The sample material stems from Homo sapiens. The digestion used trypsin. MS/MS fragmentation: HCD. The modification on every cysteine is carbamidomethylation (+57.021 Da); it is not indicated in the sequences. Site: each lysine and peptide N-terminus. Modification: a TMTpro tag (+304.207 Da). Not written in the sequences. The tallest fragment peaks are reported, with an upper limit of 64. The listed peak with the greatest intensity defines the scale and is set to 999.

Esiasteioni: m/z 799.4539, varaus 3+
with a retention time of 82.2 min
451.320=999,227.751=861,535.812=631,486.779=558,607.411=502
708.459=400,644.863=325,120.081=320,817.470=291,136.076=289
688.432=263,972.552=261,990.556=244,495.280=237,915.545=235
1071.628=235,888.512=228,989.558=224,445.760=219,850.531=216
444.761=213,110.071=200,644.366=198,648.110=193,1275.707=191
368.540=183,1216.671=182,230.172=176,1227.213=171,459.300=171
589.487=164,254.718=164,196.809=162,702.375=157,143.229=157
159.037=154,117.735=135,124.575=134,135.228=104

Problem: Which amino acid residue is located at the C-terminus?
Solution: Lysine, written K.

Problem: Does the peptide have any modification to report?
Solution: None.

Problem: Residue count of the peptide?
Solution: The peptide is 19 residues long.

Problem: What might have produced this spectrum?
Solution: QALAEATVQAAGMAATGVK
Confidence in the match: confident, 99%

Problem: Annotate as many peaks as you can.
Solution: 451.320 y1, 607.411 y3, 708.459 y4, 817.470 b5, 688.432 b4, 990.556 b7 M+1, 888.512 b6, 989.558 b7, 850.531 y6, 1216.671 b9